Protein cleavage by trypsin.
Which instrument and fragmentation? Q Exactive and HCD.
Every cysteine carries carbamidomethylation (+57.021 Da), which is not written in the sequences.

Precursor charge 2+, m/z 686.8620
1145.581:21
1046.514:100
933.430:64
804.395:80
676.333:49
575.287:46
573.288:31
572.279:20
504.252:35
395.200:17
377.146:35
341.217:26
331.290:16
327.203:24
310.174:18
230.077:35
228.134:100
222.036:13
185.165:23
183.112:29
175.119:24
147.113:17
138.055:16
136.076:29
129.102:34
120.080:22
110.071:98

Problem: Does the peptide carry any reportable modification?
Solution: No modification to report.

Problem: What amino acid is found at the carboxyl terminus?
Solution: Arginine [R].

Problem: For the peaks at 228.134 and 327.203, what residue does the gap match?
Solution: For a gap of 99.069, the match is valine (V), with residue mass 99.068.

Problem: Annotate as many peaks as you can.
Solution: y1 +R 175.119, y5 504.252, y6 +A 575.287, y7 +T 676.333, y8 +Q 804.395, y9 +E 933.430, y10 +L 1046.514, y11 +V 1145.581, y11^2+ 573.288, b3 +GAV 228.134, b4 +V 327.203

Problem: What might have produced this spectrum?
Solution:
* GAVVLEQTAGQGSR | 99%

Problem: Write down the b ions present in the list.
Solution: b3 and b4.